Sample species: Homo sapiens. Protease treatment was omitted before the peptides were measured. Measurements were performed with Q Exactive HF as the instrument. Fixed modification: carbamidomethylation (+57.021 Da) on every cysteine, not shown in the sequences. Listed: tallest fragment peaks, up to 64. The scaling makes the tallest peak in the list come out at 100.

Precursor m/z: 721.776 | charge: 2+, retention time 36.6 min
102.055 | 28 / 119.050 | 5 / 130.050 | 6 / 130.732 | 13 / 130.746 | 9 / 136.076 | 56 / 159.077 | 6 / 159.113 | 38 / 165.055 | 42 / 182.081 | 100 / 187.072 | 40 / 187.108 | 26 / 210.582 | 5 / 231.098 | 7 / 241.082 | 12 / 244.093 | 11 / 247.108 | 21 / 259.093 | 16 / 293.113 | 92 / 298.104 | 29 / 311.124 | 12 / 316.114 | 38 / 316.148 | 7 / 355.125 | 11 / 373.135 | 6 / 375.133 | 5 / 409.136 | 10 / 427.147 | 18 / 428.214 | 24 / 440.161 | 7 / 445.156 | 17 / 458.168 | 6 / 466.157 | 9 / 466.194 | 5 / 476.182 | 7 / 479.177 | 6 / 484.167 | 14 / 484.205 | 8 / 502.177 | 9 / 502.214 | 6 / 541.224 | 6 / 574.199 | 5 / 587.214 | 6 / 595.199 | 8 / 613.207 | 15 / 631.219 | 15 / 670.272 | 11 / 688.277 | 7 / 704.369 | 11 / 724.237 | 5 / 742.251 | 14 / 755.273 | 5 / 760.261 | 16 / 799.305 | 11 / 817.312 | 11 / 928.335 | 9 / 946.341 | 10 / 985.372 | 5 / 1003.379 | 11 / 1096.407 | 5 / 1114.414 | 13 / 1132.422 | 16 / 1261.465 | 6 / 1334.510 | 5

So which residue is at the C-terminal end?
Tyrosine [Y].

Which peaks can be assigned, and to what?
- imm. E, 102.055
- imm. Y, 136.076
- int(EG-CO), 159.077
- a2, 159.113
- y1, 182.081
- int(EG), 187.072
- b2, 187.108
- int(EE-CO), 231.098
- int(EE-H2O), 241.082
- int(GEG), 244.093
- int(EE), 259.093
- y2-H2O, 293.113
- int(EGE-H2O), 298.104
- y2, 311.124
- int(EGE), 316.114
- b3, 316.148
- int(EGEG), 373.135
- y3, 440.161
- int(EGEE), 445.156
- y4-H2O, 479.177
- b5-H2O, 484.205
- b5, 502.214
- b6-H2O, 541.224
- b7-H2O, 670.272
- b7, 688.277
- y6, 755.273
- b8-H2O, 799.305
- b8, 817.312
- b9-H2O, 928.335
- b10-H2O, 985.372
- b10, 1003.379
- b11-H2O, 1114.414
- b11, 1132.422
- b12, 1261.465

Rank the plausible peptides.
SVEGEGEEEGEEY (99%)

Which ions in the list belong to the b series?
b2, b3, b5, b7, b8, b10, b11 and b12.

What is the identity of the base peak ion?
The annotation at m/z 182.081 is y1, which stands for the last residue (Y), charge 1+.

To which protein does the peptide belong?
Tubulin alpha-1A chain (TUBA1A, Q71U36), residues 439 to 451; it is shared, with other genes numbering 1.